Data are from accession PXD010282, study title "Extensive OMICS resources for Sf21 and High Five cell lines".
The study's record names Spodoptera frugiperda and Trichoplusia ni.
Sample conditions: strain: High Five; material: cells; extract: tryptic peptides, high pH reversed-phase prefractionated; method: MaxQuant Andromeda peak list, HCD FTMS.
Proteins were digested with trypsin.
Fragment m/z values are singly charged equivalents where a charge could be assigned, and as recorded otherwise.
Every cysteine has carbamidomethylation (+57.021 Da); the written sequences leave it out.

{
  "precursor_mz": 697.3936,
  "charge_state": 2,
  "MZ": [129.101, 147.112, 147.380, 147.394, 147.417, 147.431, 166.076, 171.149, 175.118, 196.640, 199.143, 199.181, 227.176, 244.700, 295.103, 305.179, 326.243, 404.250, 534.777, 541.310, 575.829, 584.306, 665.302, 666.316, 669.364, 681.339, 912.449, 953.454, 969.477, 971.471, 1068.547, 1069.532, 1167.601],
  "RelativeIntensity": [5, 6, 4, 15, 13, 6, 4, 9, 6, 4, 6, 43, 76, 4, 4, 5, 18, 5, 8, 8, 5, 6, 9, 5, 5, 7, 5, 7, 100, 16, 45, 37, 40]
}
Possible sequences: {"ILVVGQDQHVGTK": "99%"}
Formula: C61H104N18O19
Monoisotopic mass: 1392.7725 Da
Precursor mass error: +0.1 ppm
Neutral mass: 1392.773 Da
Residues the ladder does not order: Q6-D7, G11-T12
Peak identities: 129.101 = y_1-H2O; 147.112 = y_1; 171.149 = internal VV-CO; 199.143 = internal VV; 199.181 = a_2; 227.176 = b_2; 305.179 = y_3; 326.243 = b_3; 404.250 = y_4; 534.777 = y_10 2+; 541.310 = y_5; 584.306 = y_11 2+; 669.364 = y_6; 912.449 = y_8; 969.477 = y_9; 1068.547 = y_10; 1167.601 = y_11